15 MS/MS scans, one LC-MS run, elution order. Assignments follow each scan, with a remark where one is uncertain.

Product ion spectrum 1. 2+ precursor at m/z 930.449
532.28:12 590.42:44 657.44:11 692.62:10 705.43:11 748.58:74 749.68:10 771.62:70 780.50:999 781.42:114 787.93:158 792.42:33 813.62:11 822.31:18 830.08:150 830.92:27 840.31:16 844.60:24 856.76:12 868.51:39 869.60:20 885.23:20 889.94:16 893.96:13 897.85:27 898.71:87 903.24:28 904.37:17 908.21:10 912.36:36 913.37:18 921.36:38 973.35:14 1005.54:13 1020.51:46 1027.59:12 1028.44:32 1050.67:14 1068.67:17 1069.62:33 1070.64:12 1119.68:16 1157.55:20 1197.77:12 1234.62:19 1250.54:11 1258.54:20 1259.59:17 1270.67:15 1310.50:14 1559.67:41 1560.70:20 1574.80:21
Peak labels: -
Proposed peptide: unassigned
Neutral mass: 1858.883 Da

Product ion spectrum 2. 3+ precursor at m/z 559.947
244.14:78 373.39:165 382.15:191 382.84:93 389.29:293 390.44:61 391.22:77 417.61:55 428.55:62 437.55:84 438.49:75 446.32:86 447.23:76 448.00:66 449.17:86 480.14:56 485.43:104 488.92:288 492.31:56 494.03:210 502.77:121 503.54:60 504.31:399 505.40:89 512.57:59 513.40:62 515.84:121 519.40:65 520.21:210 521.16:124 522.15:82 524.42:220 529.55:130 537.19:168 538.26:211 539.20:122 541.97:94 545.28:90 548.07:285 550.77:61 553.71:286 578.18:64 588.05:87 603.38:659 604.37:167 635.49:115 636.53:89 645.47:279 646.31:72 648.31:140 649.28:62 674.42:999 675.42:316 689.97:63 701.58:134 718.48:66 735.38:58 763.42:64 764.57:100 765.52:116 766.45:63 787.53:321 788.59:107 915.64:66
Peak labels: b6^2+ (382.15), y3 (389.29), y3 M+1 (390.44), b3-H2O (391.22), b7^2+ (446.32), b8^2+ (502.77), y4 (504.31), y4 M+1 (505.40), y9^2+ (515.84), b4 (520.21), b9^2+ (538.26), b10^2+ (588.05), y5 (603.38), y5 M+1 (604.37), y11^2+ (635.49), b11^2+ (645.47), b5 (648.31), b5 M+1 (649.28), y6 (674.42), y6 M+1 (675.42), a6 (735.38), b6 (763.42), y7 (787.53), y7 M+1 (788.59), y8 (915.64)
Proposed peptide: M[Oxidation]FNE[Dehydrated]KDQLAVDTLR - moderate, 70% / M[Oxidation]FNEKD[Dehydrated]QLAVDTLR - very low, 15% / other - very low, 15%
Localization is not certain.
Neutral mass: 1676.819 Da

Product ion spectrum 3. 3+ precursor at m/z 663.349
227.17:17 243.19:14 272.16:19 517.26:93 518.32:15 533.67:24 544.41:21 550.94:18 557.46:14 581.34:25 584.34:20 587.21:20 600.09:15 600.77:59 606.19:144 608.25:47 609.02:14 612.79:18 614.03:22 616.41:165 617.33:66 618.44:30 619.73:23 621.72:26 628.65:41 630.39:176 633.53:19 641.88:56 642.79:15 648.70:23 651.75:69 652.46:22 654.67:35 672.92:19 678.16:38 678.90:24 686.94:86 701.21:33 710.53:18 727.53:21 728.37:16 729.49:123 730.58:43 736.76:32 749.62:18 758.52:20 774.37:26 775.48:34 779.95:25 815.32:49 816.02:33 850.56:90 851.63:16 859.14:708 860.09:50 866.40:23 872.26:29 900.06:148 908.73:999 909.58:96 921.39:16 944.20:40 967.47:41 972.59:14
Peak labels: y5 (517.26), y5 M+1 (518.32), b6 (587.21), y17^3+ (606.19), y11^2+ (608.25), y6 (616.41), y6 M+1 (617.33), b12^2+ or a7 (630.39), b13^2+ (686.94), y7 (729.49), y7 M+1 (730.58), b15^2+ (779.95), y16^2+ (859.14), y17^2+ (908.73), y18^2+ (944.20)
Proposed peptide: TAVSNNADN[Deamidated]KNELVSLAVK - low, 60% / TAVSNN[Deamidated]ADNKNELVSLAVK - very low, 20% / TAVSN[Deamidated]NADNKNELVSLAVK - very low, 5%
Localization is not certain.
Protein: Small ribosomal subunit protein bS20 (rpsT, A6QHC8)
Neutral mass: 1987.025 Da

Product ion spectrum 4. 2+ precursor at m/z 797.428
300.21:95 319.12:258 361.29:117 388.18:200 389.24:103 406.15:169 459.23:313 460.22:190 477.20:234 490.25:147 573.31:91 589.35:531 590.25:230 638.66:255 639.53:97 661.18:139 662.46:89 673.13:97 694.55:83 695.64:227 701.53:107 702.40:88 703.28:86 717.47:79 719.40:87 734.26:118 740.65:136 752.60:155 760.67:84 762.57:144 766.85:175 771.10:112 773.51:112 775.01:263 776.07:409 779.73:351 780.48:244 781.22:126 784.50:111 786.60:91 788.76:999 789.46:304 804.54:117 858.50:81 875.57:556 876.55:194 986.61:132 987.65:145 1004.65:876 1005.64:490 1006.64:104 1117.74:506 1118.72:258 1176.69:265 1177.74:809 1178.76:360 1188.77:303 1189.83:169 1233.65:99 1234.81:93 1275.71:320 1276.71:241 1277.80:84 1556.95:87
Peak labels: b2 (319.12), y3 (361.29), b3-H2O (388.18), b3 (406.15), b4-H2O (459.23), b4 (477.20), y4 (490.25), b5-NH3 (573.31), y5 (589.35), y12^2+ (638.66), y13^2+ (695.64), b6-H2O (701.53), y6 (717.47), b6 (719.40), b7-NH3 (773.51), precursor-H2O^2+ (788.76), y7 (804.54), y8-NH3 (858.50), y8 (875.57), y8 M+1 (876.55), y9-H2O (986.61), b9-H2O or y9-NH3 (987.65), y9 (1004.65), y9 M+1 (1005.64), y10 (1117.74), y10 M+1 (1118.72), y11 (1188.77), y11 M+1 (1189.83), b11 (1233.65), b11 M+1 (1234.81), y12 (1275.71), y12 M+1 (1276.71)
Proposed peptide: [Carbamidomethyl]-FNSAIEASKVELTK - moderate, 70% / other - very low, 30%
Neutral mass: 1592.841 Da

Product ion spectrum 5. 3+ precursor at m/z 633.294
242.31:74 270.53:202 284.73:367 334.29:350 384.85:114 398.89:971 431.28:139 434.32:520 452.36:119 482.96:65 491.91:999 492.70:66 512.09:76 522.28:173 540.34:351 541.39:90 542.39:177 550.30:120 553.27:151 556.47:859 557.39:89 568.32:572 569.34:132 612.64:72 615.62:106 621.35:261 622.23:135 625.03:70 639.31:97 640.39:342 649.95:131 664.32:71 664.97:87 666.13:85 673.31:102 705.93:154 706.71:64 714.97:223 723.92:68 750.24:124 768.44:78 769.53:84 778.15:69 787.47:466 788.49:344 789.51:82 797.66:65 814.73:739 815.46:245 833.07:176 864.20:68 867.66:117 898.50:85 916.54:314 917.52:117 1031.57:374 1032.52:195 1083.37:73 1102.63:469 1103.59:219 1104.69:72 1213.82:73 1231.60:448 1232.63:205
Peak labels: b5^2+ (284.73), b6^2+ (334.29), b7^2+ (398.89), b4 (431.28), b8^2+ (434.32), y4 (452.36), b9-H2O^2+ (482.96), b9^2+ (491.91), a5 (540.34), b5-H2O (550.30), y5 (553.27), b10^2+ (556.47), b5 (568.32), b5 M+1 (569.34), y6 (640.39), b12-H2O^2+ (664.32), b12^2+ (673.31), b13-H2O^2+ (714.97), b13^2+ (723.92), a7 (768.44), y14^2+ (778.15), y7 (787.47), b14^2+ (797.66), b15^2+ (833.07), y8-H2O (898.50), y8 (916.54), y8 M+1 (917.52), y9 (1031.57), y9 M+1 (1032.52), y10 (1102.63), y10 M+1 (1103.59), y11 (1231.60), y11 M+1 (1232.63)
Proposed peptide: M[Oxidation]T[Dehydrated]LSHVEADEFSTFASK - low, 45% / M[Oxidation]TLS[Dehydrated]HVEADEFSTFASK - low, 40% / other - very low, 15%
Localization is not certain.
Protein: Uncharacterized protein (NWMN_0534, A0A0H3KB62)
Neutral mass: 1896.860 Da

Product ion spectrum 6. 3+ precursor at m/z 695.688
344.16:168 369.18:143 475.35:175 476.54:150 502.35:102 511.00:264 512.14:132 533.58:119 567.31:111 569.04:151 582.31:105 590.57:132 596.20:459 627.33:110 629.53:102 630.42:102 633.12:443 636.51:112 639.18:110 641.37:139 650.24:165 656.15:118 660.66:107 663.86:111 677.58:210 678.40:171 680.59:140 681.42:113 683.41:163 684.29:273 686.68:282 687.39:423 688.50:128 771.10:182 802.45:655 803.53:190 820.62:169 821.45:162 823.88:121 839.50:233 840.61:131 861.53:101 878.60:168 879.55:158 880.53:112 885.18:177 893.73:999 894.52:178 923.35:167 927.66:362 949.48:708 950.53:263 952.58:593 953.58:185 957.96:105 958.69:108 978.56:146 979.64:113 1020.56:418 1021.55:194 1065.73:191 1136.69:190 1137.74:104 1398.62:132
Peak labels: y3 (369.18), y8^2+ (475.35), y9^2+ (511.00), b10^2+ (533.58), y10^2+ (567.31), b11^2+ (569.04), y16^3+ (596.20), y5 (630.42), y6 (687.39), y7 (802.45), y7 M+1 (803.53), b8 (839.50), b8 M+1 (840.61), y16^2+ (893.73), b17^2+ (927.66), y8 (949.48), y8 M+1 (950.53), b9 (952.58), b9 M+1 (953.58), y17^2+ (957.96), y9 (1020.56), y9 M+1 (1021.55), b10 (1065.73), b11 (1136.69), b11 M+1 (1137.74)
Proposed peptide: GIEPNKAEIIAFN[Deamidated]GNFHGR - very high, 99%
Explained intensity: 56%
Protein: Ornithine aminotransferase 2 (rocD2, P60297)
Neutral mass: 2084.042 Da

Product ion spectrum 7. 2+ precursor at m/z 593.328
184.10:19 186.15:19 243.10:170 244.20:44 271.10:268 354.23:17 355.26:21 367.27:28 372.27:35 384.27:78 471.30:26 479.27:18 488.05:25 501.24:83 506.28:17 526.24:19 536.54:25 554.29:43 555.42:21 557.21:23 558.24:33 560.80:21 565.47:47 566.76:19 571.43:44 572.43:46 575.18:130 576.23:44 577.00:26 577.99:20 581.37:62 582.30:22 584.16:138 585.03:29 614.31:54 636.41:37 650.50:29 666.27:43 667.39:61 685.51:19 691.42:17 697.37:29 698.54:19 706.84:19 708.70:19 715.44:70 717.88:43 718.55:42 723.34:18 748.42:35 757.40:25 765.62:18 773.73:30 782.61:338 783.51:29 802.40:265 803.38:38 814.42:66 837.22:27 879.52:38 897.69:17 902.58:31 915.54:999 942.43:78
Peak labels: a2 (243.10), b2 (271.10), y3-NH3 (355.26), b3-NH3 (367.27), y3 (372.27), b3 (384.27), b4 (471.30), y4 (501.24), b5-H2O (554.29), b5 (572.43), precursor-H2O^2+ (584.16), y5 (614.31), b6-H2O (667.39), y6-H2O (697.37), y6 (715.44), y7 (802.40), y7 M+1 (803.38), b7 (814.42), y8 (915.54), b8 (942.43)
Proposed peptide: [Carbamidomethyl]-NVLSTLEQPK - moderate, 70% / other - very low, 30%
Neutral mass: 1184.641 Da

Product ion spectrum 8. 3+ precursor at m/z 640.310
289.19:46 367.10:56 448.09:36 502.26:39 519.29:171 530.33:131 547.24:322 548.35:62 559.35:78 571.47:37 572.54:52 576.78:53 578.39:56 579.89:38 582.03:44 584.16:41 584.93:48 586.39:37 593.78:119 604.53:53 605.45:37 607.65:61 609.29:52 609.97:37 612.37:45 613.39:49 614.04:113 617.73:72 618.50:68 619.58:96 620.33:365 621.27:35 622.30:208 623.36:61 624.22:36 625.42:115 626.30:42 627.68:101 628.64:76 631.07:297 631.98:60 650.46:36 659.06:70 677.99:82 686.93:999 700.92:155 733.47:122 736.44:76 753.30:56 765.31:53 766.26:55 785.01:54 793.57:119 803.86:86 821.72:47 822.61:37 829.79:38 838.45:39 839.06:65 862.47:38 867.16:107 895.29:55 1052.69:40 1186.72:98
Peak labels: y2 (289.19), y4-NH3 (502.26), y4 (519.29), b5-NH3 (530.33), b5 (547.24), b5 M+1 (548.35), y10^2+ (582.03), b11^2+ (593.78), y5 (620.33), y5 M+1 (621.27), b12^2+ (650.46), y12-H2O^2+ (677.99), y12^2+ (686.93), b13^2+ (700.92), y6 (733.47), y13^2+ (736.44), y14^2+ (793.57), y7 (862.47), y15^2+ (867.16), b11 (1186.72)
Proposed peptide: ADFNVPLKDGEITN[Deamidated]DNR - moderate, 80% / ADFNVPLKDGEITNDN[Deamidated]R - very low, 20%
Localization is not certain.
Protein: Phosphoglycerate kinase (pgk, A6QF82)
Neutral mass: 1917.908 Da

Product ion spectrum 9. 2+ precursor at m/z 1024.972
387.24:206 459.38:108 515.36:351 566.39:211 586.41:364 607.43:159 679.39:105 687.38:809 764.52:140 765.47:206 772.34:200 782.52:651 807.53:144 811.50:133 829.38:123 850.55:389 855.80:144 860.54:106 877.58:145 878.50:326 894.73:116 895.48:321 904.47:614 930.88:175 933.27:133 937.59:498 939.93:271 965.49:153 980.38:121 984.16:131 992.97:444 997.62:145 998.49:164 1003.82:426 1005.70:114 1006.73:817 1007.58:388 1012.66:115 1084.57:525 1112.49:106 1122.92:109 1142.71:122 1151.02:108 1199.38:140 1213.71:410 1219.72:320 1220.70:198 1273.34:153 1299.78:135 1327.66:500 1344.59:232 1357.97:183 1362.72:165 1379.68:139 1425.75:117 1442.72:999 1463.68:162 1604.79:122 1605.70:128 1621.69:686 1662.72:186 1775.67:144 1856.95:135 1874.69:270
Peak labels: y3 (387.24), y4 (515.36), y5 (586.41), b5 or y10^2+ (607.43), y6 (687.38), y7 (850.55), y14^2+ (904.47), y8 (937.59), y15^2+ (939.93), b8 (965.49), y9 (1084.57), b9 (1112.49), b10 (1199.38), y10 (1213.71), y11 (1327.66), b11-H2O (1344.59), y12-NH3 (1425.75), y12 (1442.72), b12 (1463.68), y13 (1605.70), b14 (1662.72), b15 (1775.67)
Proposed peptide: VAAW[Oxidation]YDNEM[Oxidation]SYTAQLVR - low, 60% / other - low, 40%
Neutral mass: 2047.929 Da

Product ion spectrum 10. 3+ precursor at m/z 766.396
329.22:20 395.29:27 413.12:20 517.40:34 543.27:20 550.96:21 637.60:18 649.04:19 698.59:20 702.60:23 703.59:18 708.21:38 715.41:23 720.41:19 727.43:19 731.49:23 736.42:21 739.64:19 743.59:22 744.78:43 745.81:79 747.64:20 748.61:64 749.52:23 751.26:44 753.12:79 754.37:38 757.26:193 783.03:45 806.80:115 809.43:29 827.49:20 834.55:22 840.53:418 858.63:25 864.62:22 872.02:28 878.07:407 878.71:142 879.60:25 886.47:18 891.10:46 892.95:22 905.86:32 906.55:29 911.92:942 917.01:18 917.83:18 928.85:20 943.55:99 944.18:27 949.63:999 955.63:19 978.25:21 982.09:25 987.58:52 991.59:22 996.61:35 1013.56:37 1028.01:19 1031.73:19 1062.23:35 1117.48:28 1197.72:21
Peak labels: y4 (517.40), b7-H2O (809.43), b7 (827.49), y7-H2O (840.53), y7 (858.63), b11 (1197.72)
Proposed peptide: [Carbamidomethyl]-VDLNNTIGEIAQNNNLTQLR - very low, 30% / other - moderate, 70%
Neutral mass: 2296.166 Da

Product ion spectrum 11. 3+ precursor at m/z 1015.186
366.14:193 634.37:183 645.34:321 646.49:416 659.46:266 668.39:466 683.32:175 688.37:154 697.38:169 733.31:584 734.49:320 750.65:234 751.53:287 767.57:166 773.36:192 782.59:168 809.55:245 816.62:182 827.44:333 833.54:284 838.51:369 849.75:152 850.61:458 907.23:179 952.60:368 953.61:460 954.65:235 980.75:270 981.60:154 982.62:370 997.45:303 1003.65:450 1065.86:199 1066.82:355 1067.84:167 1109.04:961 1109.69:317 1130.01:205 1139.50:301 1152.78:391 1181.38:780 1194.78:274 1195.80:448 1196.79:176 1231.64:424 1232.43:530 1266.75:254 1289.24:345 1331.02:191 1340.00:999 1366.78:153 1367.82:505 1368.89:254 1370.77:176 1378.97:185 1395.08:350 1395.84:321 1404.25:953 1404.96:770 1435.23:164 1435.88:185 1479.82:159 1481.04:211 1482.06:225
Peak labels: b3 (366.14), y5 (668.39), b6 (683.32), b13^2+ (697.38), b14^2+ (733.31), y6 (767.57), b15^2+ (782.59), b8-H2O (809.55), b8 (827.44), y7 (838.51), y8 (953.61), y8 M+1 (954.65), b19-H2O^2+ (980.75), y27^3+ (982.62), y9 (1066.82), y9 M+1 (1067.84), y20^2+ (1109.04), b22^2+ (1139.50), y21^2+ or b11 (1152.78), y22^2+ (1181.38), y10 (1195.80), y10 M+1 (1196.79), y23^2+ (1231.64), y11 (1266.75), y24^2+ (1289.24), y25-H2O^2+ (1331.02), y25^2+ (1340.00), y12 (1367.82), y12 M+1 (1368.89), b26^2+ (1378.97), y26^2+ (1404.25), b27^2+ (1435.23), y13 (1481.04), y13 M+1 (1482.06)
Proposed peptide: VHETDTGSPEVQIAVLTAEIN[Deamidated]AVNEHLR - moderate, 80% / VHETDTGSPEVQ[Deamidated]IAVLTAEINAVNEHLR - very low, 10%
Localization is not certain.
Protein: Small ribosomal subunit protein uS15 (rpsO, A6QGH2)
Neutral mass: 3042.536 Da

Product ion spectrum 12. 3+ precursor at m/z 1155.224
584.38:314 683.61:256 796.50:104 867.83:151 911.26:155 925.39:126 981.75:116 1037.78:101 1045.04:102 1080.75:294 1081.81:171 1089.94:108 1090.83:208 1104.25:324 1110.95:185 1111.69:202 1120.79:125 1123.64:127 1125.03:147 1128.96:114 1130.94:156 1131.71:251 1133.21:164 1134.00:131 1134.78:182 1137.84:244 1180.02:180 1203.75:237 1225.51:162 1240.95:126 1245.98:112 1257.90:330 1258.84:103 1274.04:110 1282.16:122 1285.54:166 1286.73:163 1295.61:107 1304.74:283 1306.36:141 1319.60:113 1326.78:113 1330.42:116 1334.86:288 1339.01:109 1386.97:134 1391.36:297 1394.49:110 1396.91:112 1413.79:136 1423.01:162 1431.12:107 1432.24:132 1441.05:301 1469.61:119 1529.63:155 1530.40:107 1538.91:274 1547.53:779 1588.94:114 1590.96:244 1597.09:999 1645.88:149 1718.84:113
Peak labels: y6 (584.38), y7 (683.61), y9 (867.83), y10 (981.75), y21^2+ (1080.75), b20^2+ (1104.25), b10 (1203.75), y12 (1257.90), y12 M+1 (1258.84), b11 (1304.74), b24^2+ (1334.86), y13 (1386.97), b25^2+ (1391.36), y26^2+ (1394.49), b26^2+ (1441.05), b27^2+ (1469.61), b29^2+ (1547.53), y15 (1590.96), b30^2+ (1597.09)
Proposed peptide: [Carbamidomethyl]-GQYGDVHIEFTPNETGAGFEFENAIVGGVVPR - low, 40% / GQYGDVH[Carbamidomethyl]IEFTPNETGAGFEFENAIVGGVVPR - very low, 20% / GQYGD[Carbamidomethyl]VHIEFTPNETGAGFEFENAIVGGVVPR - very low, 5% / GQYGDVHIE[Carbamidomethyl]FTPNETGAGFEFENAIVGGVVPR - very low, 5% / other - very low, 30%
Localization is not certain.
Neutral mass: 3462.650 Da

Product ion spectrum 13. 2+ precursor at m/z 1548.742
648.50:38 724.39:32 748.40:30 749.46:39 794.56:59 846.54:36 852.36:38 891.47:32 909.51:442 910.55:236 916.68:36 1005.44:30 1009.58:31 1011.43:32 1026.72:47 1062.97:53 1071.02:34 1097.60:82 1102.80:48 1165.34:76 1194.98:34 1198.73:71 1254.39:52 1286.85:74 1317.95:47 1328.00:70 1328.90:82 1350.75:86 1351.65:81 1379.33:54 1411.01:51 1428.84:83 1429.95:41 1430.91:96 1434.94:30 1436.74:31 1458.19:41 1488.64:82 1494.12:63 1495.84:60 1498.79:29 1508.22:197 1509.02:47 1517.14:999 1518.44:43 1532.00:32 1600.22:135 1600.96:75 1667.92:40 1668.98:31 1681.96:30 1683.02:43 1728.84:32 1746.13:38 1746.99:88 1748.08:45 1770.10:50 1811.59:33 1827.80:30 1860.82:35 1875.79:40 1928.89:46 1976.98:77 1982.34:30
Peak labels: b7 (794.56), y8-NH3 (846.54), b8-H2O (891.47), b8 (909.51), b8 M+1 (910.55), y9-NH3 (1009.58), y9 (1026.72), y10 (1097.60), y11 (1198.73), b12 (1350.75), b12 M+1 (1351.65), y13 (1428.84), y13 M+1 (1429.95), b15 (1667.92), b15 M+1 (1668.98), y16 (1746.13)
Proposed peptide: GKENAFFDPNTEM[Oxidation]GLTETAYQFTAGVLK picked at isotope +1 - high, 85% / other - very low, 15%
Explained intensity: 29%
Neutral mass: 3095.469 Da (M+1 peak)

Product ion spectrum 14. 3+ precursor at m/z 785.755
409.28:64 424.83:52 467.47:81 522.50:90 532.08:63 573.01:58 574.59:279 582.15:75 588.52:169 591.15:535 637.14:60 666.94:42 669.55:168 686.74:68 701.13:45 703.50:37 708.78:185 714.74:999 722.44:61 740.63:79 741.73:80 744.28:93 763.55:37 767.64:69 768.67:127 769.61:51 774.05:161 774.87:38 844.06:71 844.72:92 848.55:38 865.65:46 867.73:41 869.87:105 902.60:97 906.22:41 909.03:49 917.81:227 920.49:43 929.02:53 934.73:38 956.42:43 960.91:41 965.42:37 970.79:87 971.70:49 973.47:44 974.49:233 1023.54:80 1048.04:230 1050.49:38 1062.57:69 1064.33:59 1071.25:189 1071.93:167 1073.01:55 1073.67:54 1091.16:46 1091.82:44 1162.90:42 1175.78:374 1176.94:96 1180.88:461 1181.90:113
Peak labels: y4 (522.50), b10^2+ (588.52), y10^2+ (591.15), b11^2+ (637.14), y5 (669.55), y18^3+ (714.74), y6 (740.63), b13^2+ (744.28), b16^2+ (917.81), y8 (970.79), y8 M+1 (971.70), b17^2+ (974.49), b18^2+ (1048.04), y18^2+ (1071.25), b10 (1175.78), b10 M+1 (1176.94), y10 (1180.88), y10 M+1 (1181.90)
Proposed peptide: DVPQIIW[Oxidation]HGLPLTEAFLFSR - low, 50% / DVP[Oxidation]QIIWHGLPLTEAFLFSR - very low, 15% / other - very low, 35%
Localization is not certain.
Neutral mass: 2354.243 Da

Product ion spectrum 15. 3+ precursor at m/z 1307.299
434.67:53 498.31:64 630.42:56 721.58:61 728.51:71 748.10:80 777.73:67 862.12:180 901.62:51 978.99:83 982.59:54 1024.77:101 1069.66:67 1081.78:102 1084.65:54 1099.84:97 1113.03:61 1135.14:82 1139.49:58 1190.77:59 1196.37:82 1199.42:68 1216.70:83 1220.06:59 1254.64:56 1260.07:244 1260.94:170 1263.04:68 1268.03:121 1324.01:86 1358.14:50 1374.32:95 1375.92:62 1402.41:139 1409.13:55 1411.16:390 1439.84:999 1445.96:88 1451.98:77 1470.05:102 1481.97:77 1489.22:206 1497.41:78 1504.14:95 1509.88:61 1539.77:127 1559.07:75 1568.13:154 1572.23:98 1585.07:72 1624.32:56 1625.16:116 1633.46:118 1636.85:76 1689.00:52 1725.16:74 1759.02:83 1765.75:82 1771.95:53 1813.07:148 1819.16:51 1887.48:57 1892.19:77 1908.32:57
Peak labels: y6-H2O (728.51), y14^2+ (862.12), b23^2+ (1099.84), y21^2+ (1196.37), y25-H2O^2+ (1402.41), y25^2+ (1411.16), y26^2+ (1439.84), y27^2+ (1489.22), y28^2+ (1539.77), y29^2+ (1568.13), y30^2+ (1625.16), y32^2+ (1725.16), b36^2+ (1887.48)
Proposed peptide: GVSVEAELGTVGGQEDDVVADGIIYADPKEC[Carbamidomethyl]Q[Deamidated]ELVEK - low, 50% / GVSVEAELGTVGGQ[Deamidated]EDDVVADGIIYADPKEC[Carbamidomethyl]QELVEK - very low, 20% / other - very low, 30%
Localization is not certain.
Neutral mass: 3918.875 Da

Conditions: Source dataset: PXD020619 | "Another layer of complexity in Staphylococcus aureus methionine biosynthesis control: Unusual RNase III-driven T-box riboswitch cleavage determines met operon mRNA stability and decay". Taxonomy: Staphylococcus aureus subsp. aureus str. Newman. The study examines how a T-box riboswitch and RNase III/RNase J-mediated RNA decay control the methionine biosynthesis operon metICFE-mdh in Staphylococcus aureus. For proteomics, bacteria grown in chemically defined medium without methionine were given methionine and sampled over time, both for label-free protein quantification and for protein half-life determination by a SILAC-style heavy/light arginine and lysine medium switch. Sample conditions: strain: Newman; material: cells; medium: chemically defined medium without methionine; treatment: methionine addition after methionine deprivation; dose: 10 mM methionine; time: 60 min after methionine addition; method: Orbitrap Elite, label-free. Digestion of the proteins employed trypsin. Acquired with CID fragmentation. Fragment masses are of low resolution, good to about 0.5 m/z.